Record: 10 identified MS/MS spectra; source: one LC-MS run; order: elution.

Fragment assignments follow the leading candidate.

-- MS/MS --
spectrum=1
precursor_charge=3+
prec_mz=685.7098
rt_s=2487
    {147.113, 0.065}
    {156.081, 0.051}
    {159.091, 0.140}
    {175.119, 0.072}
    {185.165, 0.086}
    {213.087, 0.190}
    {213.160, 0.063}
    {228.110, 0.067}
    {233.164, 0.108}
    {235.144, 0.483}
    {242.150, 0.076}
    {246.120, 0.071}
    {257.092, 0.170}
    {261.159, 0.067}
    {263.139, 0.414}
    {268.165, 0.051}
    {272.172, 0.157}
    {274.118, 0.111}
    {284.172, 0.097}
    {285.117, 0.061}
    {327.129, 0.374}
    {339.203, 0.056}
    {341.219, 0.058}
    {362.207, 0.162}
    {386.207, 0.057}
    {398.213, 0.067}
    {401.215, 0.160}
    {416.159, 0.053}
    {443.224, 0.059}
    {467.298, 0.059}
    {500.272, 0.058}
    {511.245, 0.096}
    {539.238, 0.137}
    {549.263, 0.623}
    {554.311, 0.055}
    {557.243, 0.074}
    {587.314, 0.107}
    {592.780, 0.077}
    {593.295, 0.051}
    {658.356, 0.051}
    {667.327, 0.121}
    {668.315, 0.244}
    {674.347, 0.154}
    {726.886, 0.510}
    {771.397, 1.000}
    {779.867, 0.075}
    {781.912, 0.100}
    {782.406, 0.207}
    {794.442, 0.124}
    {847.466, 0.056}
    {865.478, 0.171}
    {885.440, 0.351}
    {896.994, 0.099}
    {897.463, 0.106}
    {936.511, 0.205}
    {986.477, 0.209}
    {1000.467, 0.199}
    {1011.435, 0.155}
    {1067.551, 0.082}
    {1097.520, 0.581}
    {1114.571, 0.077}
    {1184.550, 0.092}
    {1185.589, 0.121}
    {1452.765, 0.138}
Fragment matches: [(147.113, "y1 +K"), (986.477, "y9"), (1114.571, "y10 +K"), (1452.765, "y14"), (726.886, "y14 2+"), (847.466, "y16 2+ +IQ"), (896.994, "y17 2+ +V"), (263.139, "b2 +YV"), (362.207, "b3 +V"), (500.272, "y4-NH3"), (781.912, "y15-H2O 2+"), (782.406, "y15-NH3 2+"), (235.144, "a2"), (242.150, "internal GIA"), (268.165, "internal PGI"), (339.203, "internal IQP"), (341.219, "internal VIQ"), (467.298, "internal PGIAK")]
ID: YVVIQPGIAKGPEGEEIQK
P(correct): 90%
Runners-up: -
PTMs: none
Theoretical neutral mass: 2054.1048 Da
Mass error: +1.3 ppm
Precursor neutral mass: 2054.108 Da
Looks chimeric with: SGGTMAAAQSFTIK (2+, m/z 685.34): y7 794.442, y8 865.478, y9 936.511, y10 1067.551

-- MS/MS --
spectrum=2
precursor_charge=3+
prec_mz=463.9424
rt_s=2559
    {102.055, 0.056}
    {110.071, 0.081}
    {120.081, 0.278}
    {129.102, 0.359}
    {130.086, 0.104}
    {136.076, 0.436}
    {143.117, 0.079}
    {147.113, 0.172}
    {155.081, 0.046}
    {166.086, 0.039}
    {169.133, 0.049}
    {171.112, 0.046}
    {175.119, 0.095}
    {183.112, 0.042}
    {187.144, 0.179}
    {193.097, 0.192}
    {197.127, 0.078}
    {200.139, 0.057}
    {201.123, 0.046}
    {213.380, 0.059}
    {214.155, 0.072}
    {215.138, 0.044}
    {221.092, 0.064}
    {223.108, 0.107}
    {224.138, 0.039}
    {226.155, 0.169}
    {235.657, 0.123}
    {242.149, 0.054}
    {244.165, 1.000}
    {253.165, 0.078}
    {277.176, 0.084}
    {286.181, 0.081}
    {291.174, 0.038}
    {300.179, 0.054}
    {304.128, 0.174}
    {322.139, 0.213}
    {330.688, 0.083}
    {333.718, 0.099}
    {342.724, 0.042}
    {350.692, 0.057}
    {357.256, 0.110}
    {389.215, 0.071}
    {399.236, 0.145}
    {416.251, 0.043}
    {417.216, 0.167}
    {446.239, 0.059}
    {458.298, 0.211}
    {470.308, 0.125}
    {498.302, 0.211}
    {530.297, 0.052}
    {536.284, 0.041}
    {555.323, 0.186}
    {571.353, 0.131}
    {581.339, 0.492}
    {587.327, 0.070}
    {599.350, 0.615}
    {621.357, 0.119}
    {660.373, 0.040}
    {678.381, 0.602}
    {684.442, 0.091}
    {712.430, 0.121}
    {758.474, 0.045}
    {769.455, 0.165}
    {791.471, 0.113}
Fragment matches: [(147.113, "y1 +K"), (244.165, "y2 +P"), (458.298, "y4 +TL"), (621.357, "y5 +Y"), (678.381, "y6 +G"), (791.471, "y7 +L"), (399.236, "b3 +LRE"), (498.302, "b4 +V"), (599.350, "b5 +T"), (300.179, "b5 2+"), (712.430, "b6 +L"), (769.455, "b7 +G"), (129.102, "y1-H2O"), (130.086, "y1-NH3"), (226.155, "y2-H2O"), (660.373, "y6-H2O"), (330.688, "y6-H2O 2+"), (253.165, "b2-NH3"), (581.339, "b5-H2O"), (291.174, "b5-H2O 2+"), (470.308, "a4"), (571.353, "a5"), (684.442, "a6"), (143.117, "internal LG-CO"), (171.112, "internal LG"), (183.112, "internal VT-H2O"), (187.144, "internal TL-CO"), (193.097, "internal GY-CO"), (197.127, "internal TL-H2O"), (201.123, "internal VT"), (215.138, "internal TL"), (221.092, "internal GY"), (304.128, "internal GYT-H2O"), (322.139, "internal GYT"), (102.055, "imm. E"), (136.076, "imm. Y")]
ID: LREVTLGYTLPK
P(correct): 99%
Runners-up: -
PTMs: none
Theoretical neutral mass: 1388.8028 Da
Mass error: +1.9 ppm
Precursor neutral mass: 1388.805 Da

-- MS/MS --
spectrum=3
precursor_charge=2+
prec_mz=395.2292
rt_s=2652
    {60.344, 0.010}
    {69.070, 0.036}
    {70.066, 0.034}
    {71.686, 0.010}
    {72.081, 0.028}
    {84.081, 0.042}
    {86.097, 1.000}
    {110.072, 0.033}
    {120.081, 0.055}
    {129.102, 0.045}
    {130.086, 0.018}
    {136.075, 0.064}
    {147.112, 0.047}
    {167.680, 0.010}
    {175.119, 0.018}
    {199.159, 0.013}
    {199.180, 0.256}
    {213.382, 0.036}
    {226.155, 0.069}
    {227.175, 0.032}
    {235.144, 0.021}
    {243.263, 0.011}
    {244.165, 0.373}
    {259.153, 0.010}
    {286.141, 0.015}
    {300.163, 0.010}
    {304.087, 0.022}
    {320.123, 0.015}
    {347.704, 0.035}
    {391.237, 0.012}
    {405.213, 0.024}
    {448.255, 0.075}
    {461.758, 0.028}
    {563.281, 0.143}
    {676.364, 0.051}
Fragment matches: [(147.112, "y1 +K"), (244.165, "y2 +P"), (391.237, "y3 +F"), (448.255, "y4 +G"), (563.281, "y5 +D"), (676.364, "y6 +L"), (227.175, "b2 +IL"), (129.102, "y1-H2O"), (130.086, "y1-NH3"), (226.155, "y2-H2O"), (199.180, "a2"), (286.141, "internal LDG"), (320.123, "internal DGF"), (70.066, "imm. P"), (84.081, "imm. K-NH3"), (86.097, "imm. L/I"), (120.081, "imm. F")]
ID: ILDGFPK
P(correct): 99%
Runners-up: -
PTMs: none
Theoretical neutral mass: 788.4432 Da
Mass error: +0.8 ppm
Precursor neutral mass: 788.444 Da

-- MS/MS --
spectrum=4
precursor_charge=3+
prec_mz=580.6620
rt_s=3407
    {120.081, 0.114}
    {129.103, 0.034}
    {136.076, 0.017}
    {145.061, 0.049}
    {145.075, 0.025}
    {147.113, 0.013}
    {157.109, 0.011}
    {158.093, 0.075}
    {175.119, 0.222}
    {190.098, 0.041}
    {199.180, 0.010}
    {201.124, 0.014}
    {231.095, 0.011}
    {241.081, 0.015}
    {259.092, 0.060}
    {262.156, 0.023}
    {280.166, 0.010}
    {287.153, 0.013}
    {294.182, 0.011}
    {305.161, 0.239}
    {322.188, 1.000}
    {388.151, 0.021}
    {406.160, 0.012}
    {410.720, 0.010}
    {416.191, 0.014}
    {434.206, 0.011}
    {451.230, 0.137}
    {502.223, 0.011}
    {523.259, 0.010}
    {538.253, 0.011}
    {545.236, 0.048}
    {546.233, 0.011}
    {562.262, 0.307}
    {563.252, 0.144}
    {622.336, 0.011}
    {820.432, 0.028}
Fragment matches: [(175.119, "y1 +R"), (262.156, "y2 +S"), (523.259, "y4 +FN"), (622.336, "y5 +V"), (820.432, "y7 +PT"), (410.720, "y7 2+"), (157.109, "y1-H2O"), (158.093, "y1-NH3"), (120.081, "imm. F"), (136.076, "imm. Y")]
ID: KLYTSITIPTVFNSR
P(correct): 90%
Runners-up: -
PTMs: none
Theoretical neutral mass: 1738.9618 Da
Mass error: +1.4 ppm
Precursor neutral mass: 1738.964 Da

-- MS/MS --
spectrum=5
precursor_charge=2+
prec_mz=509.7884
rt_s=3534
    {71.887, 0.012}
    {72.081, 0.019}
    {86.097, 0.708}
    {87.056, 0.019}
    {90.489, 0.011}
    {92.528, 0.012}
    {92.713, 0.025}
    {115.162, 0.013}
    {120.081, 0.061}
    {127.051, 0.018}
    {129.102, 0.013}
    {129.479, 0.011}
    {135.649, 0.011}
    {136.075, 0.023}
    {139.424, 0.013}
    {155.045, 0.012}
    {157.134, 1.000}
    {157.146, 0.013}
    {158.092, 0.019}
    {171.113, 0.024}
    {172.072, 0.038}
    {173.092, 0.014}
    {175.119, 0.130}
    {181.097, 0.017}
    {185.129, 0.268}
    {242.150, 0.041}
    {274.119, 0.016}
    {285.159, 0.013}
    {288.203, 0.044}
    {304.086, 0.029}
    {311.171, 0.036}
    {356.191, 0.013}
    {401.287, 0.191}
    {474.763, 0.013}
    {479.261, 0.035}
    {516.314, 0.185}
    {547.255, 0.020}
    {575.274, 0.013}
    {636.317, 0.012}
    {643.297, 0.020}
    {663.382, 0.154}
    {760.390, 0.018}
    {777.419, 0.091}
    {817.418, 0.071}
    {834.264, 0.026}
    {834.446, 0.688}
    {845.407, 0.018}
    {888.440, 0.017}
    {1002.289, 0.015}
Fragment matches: [(175.119, "y1 +R"), (288.203, "y2 +L"), (401.287, "y3 +L"), (516.314, "y4 +D"), (663.382, "y5 +F"), (777.419, "y6 +N"), (834.446, "y7 +G"), (185.129, "b2 +AL"), (242.150, "b3 +G"), (356.191, "b4 +N"), (158.092, "y1-NH3"), (817.418, "y7-NH3"), (157.134, "a2"), (171.113, "internal LG"), (172.072, "internal GN"), (86.097, "imm. L/I"), (87.056, "imm. N"), (120.081, "imm. F")]
ID: ALGNFDLLR
P(correct): 99%
Runners-up: -
PTMs: none
Theoretical neutral mass: 1017.5607 Da
Mass error: +1.5 ppm
Precursor neutral mass: 1017.562 Da

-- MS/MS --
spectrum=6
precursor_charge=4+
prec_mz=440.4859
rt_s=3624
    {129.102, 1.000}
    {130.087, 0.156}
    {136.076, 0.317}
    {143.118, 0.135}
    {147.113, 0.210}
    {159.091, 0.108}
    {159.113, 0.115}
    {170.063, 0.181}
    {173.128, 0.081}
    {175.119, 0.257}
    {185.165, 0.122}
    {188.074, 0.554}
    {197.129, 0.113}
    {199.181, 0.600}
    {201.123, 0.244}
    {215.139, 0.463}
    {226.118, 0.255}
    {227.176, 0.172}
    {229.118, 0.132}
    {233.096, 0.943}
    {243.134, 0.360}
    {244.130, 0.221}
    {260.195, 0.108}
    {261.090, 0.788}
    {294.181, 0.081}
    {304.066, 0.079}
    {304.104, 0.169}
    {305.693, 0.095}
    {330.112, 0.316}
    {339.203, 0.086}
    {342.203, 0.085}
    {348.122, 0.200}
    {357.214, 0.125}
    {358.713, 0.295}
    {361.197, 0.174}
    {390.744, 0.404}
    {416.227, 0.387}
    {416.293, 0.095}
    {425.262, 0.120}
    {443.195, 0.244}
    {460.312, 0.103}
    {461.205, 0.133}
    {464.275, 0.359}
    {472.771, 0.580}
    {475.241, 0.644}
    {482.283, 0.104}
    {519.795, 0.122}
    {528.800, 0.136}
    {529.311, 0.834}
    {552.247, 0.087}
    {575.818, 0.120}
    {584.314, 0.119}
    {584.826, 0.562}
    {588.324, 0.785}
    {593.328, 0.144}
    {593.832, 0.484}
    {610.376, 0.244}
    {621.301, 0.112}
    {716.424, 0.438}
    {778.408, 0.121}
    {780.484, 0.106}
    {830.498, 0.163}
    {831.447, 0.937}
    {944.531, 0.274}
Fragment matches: [(147.113, "y1 +K"), (416.293, "y3 +IR"), (610.376, "y5 +GH"), (305.693, "y5 2+"), (780.484, "y7 +GL"), (390.744, "y7 2+"), (464.275, "y8 2+ +F"), (528.800, "y9 2+ +E"), (593.328, "y10 2+ +E"), (261.090, "b2 +ME"), (348.122, "b3 +S"), (461.205, "b4 +L"), (129.102, "y1-H2O"), (130.087, "y1-NH3"), (519.795, "y9-H2O 2+"), (584.314, "y10-H2O 2+"), (330.112, "b3-H2O"), (443.195, "b4-H2O"), (233.096, "a2")]
ID: MESLIEEFGLGHIRK
P(correct): 99%
Runners-up: -
PTMs: none
Theoretical neutral mass: 1757.9134 Da
Mass error: +0.6 ppm
Precursor neutral mass: 1757.914 Da
Looks chimeric with: MELLDKLNWR (3+, m/z 439.90): y1 175.119, y2 361.197, y3 475.241, y4 588.324, y5 716.424, y6 831.447, y7 944.531

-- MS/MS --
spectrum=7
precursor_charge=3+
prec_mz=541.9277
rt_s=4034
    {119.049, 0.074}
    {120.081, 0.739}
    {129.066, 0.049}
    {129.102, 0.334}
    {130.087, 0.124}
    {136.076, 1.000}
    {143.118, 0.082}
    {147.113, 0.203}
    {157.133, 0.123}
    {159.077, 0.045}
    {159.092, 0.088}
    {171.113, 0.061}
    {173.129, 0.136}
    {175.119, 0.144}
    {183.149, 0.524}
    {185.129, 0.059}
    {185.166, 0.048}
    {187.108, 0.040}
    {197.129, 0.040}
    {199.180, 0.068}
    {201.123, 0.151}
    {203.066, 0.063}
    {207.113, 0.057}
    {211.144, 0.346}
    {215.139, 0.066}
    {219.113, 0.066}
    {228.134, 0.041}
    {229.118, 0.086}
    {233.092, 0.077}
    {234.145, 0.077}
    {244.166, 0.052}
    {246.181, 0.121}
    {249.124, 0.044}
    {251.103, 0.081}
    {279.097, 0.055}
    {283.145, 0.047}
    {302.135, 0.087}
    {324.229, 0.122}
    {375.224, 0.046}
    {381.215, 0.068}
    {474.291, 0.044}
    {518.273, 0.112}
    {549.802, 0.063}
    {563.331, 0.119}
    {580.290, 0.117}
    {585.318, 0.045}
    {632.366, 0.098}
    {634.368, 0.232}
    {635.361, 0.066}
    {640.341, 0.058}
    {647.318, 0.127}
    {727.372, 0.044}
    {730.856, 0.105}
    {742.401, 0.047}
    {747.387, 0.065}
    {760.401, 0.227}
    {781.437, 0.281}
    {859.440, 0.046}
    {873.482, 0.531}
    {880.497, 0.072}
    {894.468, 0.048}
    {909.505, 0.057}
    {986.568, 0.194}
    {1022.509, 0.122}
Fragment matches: [(147.113, "y1 +K"), (246.181, "y2 +V"), (375.224, "y3 +E"), (474.291, "y4 +V"), (632.366, "y6 +GT"), (747.387, "y7 +D"), (1022.509, "y10 +GAF"), (580.290, "y11 2+ +H"), (730.856, "y14 2+ +DSV"), (279.097, "b2 +YD"), (129.102, "y1-H2O"), (130.087, "y1-NH3"), (251.103, "a2"), (120.081, "imm. F"), (136.076, "imm. Y")]
ID: YDSVHGAFDGTVEVK
P(correct): 99%
Runners-up: -
PTMs: none
Theoretical neutral mass: 1622.7577 Da
Mass error: +2.2 ppm
Precursor neutral mass: 1622.761 Da
Looks chimeric with: SDVFAFLQR (2+, m/z 541.79): y1 175.119, b2 203.066, b3 302.135, y4 563.331, y5 634.368, y6 781.437

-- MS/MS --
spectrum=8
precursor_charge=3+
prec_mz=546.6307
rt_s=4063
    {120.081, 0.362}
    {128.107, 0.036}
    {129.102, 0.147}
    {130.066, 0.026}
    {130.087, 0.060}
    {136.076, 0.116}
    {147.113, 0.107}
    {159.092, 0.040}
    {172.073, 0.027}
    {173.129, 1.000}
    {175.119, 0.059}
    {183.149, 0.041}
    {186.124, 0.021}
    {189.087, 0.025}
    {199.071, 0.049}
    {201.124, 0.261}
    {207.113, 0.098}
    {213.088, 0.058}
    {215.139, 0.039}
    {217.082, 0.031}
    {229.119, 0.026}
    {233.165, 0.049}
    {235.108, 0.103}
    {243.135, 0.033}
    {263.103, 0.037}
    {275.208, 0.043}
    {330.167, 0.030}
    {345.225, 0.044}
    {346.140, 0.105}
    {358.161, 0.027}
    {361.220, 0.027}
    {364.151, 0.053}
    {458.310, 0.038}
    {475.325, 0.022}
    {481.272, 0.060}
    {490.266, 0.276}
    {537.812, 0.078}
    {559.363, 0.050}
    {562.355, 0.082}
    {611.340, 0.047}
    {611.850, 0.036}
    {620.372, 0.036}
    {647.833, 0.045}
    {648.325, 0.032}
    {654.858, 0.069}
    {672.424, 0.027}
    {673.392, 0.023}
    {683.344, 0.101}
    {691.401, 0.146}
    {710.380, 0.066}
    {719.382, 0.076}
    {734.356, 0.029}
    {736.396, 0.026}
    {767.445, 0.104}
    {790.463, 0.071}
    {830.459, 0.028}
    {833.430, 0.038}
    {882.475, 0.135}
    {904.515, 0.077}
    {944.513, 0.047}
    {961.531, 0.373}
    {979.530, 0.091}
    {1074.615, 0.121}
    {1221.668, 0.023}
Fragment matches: [(147.113, "y1 +K"), (275.208, "y2 +K"), (475.325, "y4 +SL"), (562.355, "y5 +S"), (691.401, "y6 +E"), (790.463, "y7 +V"), (904.515, "y8 +N"), (961.531, "y9 +G"), (481.272, "y9 2+"), (1074.615, "y10 +L"), (537.812, "y10 2+"), (1221.668, "y11 +F"), (611.340, "y11 2+"), (654.858, "y12 2+ +S"), (719.382, "y13 2+ +E"), (201.124, "b2 +SL"), (330.167, "b3 +E"), (129.102, "y1-H2O"), (130.087, "y1-NH3"), (673.392, "y6-H2O"), (944.513, "y9-NH3"), (710.380, "y13-H2O 2+"), (173.129, "a2"), (172.073, "internal GN"), (189.087, "internal ES-CO"), (199.071, "internal ES-H2O"), (207.113, "internal SF-CO"), (215.139, "internal LE-CO"), (217.082, "internal ES"), (229.119, "internal VE"), (235.108, "internal SF"), (243.135, "internal LE"), (346.140, "internal ESF-H2O"), (364.151, "internal ESF"), (120.081, "imm. F")]
ID: SLESFLGNVESSLKK
P(correct): 99%
Runners-up: -
PTMs: none
Theoretical neutral mass: 1636.8672 Da
Mass error: +1.9 ppm
Precursor neutral mass: 1636.870 Da
Looks chimeric with: IPDFGGFLVK (2+, m/z 546.81): y6 620.372, b7 734.356, y7 767.445, y8 882.475, y9 979.530

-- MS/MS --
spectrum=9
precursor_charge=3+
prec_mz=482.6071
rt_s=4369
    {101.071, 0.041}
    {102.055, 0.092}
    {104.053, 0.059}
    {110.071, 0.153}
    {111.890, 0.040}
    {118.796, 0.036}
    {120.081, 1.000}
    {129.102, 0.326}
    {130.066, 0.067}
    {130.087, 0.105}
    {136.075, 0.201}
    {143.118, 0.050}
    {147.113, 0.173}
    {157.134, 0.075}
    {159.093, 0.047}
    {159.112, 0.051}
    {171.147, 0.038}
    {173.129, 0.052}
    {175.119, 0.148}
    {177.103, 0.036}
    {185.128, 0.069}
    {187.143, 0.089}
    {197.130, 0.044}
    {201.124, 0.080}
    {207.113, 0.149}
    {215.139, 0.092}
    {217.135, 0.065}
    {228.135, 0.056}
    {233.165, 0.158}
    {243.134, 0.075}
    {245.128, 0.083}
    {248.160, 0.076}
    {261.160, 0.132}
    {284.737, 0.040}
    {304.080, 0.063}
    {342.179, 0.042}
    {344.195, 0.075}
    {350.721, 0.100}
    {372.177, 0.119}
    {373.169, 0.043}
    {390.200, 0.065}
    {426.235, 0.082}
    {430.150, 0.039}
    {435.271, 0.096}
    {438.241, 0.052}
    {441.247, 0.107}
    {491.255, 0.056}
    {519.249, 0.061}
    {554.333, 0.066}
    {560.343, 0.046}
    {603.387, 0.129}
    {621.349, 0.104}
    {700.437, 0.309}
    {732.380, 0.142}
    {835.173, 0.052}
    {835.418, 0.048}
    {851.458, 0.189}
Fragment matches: [(147.113, "y1 +K"), (603.387, "y5"), (700.437, "y6 +P"), (350.721, "y6 2+"), (261.160, "b2 +FL"), (390.200, "b3 +E"), (519.249, "b4 +E"), (129.102, "y1-H2O"), (130.087, "y1-NH3"), (233.165, "a2"), (342.179, "internal PPF"), (344.195, "internal PFV"), (372.177, "internal LEE"), (441.247, "internal PPFV"), (554.333, "internal PPFVL"), (102.055, "imm. E"), (120.081, "imm. F")]
ID: FLEELNPPFVLK
P(correct): 99%
Runners-up: -
PTMs: none
Theoretical neutral mass: 1444.7966 Da
Mass error: +2.0 ppm
Precursor neutral mass: 1444.799 Da

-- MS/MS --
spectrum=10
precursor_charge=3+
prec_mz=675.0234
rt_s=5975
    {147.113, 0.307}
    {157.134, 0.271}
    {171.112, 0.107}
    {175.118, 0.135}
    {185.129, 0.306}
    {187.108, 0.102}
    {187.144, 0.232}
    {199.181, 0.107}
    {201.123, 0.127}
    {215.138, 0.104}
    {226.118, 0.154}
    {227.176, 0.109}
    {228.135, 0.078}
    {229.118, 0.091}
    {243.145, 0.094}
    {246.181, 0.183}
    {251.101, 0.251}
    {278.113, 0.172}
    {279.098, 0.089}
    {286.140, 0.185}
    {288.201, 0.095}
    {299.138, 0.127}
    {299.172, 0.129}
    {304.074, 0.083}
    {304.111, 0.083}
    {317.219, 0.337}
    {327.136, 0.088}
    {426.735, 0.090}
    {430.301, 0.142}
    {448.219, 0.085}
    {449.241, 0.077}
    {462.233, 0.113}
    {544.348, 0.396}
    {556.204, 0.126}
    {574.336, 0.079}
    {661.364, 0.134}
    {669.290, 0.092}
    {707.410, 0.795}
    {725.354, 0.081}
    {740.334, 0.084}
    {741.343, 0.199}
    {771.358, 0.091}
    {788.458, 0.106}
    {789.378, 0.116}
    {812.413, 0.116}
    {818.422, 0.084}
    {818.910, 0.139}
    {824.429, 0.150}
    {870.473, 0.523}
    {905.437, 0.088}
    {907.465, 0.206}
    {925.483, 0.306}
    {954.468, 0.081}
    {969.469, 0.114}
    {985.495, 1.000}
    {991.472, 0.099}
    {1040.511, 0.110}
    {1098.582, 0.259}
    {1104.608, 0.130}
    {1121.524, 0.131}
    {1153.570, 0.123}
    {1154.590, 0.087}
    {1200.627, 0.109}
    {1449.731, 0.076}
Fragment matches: [(147.113, "y1 +K"), (246.181, "y2 +V"), (317.219, "y3 +A"), (430.301, "y4 +I"), (544.348, "y5 +N"), (707.410, "y6 +Y"), (870.473, "y7 +Y"), (985.495, "y8 +D"), (1098.582, "y9 +L"), (1449.731, "y12 +SYT"), (185.129, "b2 +IA"), (299.172, "b3 +N"), (574.336, "b5 +KF"), (661.364, "b6 +S"), (824.429, "b7 +Y"), (925.483, "b8 +T"), (907.465, "b8-H2O"), (157.134, "a2"), (171.112, "internal AV"), (187.144, "internal TL-CO"), (201.123, "internal LD-CO"), (215.138, "internal TL"), (228.135, "internal NI"), (229.118, "internal LD"), (243.145, "internal NK"), (251.101, "internal SY"), (278.113, "internal YN"), (279.098, "internal DY"), (299.138, "internal YY-CO"), (327.136, "internal YY"), (462.233, "internal YNIA"), (556.204, "internal DYYN")]
ID: IANKFSYTLDYYNIAVK
P(correct): 99%
Runners-up: -
PTMs: none
Theoretical neutral mass: 2022.0462 Da
Mass error: +1.1 ppm
Precursor neutral mass: 2022.048 Da

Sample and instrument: The biological source of the sample is Maribacter sp. MAR_2009_72. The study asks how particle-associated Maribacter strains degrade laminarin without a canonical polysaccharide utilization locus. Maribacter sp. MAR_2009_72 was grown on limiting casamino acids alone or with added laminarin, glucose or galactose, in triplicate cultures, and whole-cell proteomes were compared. Recorded for this sample: strain: MAR_2009_72 (DSM 29384); material: cells; medium: HaHa_100V with 0.3 g/L casamino acids; treatment: galactose; dose: 2 g/L; time: harvest at OD600 0.25. Digestion protease: trypsin. Instrument: Q Exactive HF; fragmentation: HCD.